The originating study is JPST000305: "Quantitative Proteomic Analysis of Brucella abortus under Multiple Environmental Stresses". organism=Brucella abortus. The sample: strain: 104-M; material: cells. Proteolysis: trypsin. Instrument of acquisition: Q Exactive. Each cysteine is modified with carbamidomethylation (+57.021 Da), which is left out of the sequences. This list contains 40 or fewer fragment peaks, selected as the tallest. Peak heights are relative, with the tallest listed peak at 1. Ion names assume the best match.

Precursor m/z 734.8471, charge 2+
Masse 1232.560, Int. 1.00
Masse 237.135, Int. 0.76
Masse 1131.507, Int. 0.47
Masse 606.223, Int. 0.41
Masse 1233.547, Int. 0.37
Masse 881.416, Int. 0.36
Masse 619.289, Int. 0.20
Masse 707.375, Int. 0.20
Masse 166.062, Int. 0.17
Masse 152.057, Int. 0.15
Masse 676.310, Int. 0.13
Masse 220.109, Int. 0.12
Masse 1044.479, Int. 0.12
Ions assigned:
  881.42 y9
  1044.48 y10 +Y
  1131.51 y11 +S
  1232.56 y12 +T
  237.14 b2 +VH
  676.31 y13-H2O(2+)
Top candidate: VHTSYAMASTSTGR
ID confidence: 0.90
Modified residues: none; Chemical formula: C60H97N19O22S; Mass error: +1.4 ppm; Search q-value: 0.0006; From protein: DNA polymerase I (polA, Q57FP8); Residues: 701-714; Taxon: Brucella abortus; Neutral mass: 1467.680 Da